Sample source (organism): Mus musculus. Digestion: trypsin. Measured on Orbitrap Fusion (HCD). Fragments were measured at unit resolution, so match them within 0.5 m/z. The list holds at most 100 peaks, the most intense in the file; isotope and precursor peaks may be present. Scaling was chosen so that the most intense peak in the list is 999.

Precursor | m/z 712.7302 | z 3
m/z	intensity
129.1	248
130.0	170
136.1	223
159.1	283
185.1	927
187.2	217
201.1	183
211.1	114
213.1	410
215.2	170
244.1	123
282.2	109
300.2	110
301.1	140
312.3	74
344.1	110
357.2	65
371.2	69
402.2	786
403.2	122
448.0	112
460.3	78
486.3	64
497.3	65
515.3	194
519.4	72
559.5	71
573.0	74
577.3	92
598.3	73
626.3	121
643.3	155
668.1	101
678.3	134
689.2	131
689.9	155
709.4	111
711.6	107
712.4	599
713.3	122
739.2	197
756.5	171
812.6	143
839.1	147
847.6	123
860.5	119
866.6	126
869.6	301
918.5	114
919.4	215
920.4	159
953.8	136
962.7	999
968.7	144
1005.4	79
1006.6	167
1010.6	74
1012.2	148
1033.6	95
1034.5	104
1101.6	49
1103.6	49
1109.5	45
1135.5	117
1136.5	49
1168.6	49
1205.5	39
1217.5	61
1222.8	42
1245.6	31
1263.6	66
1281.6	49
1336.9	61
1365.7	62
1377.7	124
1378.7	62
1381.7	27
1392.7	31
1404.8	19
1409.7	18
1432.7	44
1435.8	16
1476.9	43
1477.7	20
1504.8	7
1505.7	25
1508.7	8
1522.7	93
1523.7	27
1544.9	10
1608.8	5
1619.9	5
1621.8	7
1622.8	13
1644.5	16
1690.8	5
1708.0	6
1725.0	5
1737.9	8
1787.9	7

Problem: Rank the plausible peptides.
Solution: LVSVNFVNKESYLQIPSAK - 99%

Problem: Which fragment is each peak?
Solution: 402.2 -> y4, 515.3 -> y5, 643.3 -> y6, 756.5 -> y7, 919.4 -> y8, 1006.6 -> y9, 1135.5 -> y10, 1263.6 -> y11, 1377.7 -> y12, 689.2 -> y12(2+), 812.6 -> y14(2+), 1737.9 -> y15, 869.6 -> y15(2+), 962.7 -> y17(2+), 1012.2 -> y18(2+), 213.1 -> b2, 300.2 -> b3, 1217.5 -> b11, 1621.8 -> b14, 129.1 -> y1-18, 201.1 -> y2-17, 497.3 -> y5-18, 626.3 -> y6-17, 1245.6 -> y11-18, 860.5 -> y15-18(2+), 282.2 -> b3-18, 185.1 -> a2, 371.2 -> a4, 136.1 -> imm. Y, 403.2 -> y4 isotope, 920.4 -> y8 isotope, 1136.5 -> y10 isotope, 1378.7 -> y12 isotope

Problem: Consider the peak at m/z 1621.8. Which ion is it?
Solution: Peak m/z 1621.8 -> b14: the first 14 residues (LVSVNFVNKESYLQ), charge 1+.

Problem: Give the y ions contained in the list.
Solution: y4, y5, y6, y7, y8, y9, y10, y11, y12, y14, y15, y17 and y18.

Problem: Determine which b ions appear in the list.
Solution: b2, b3, b11 and b14.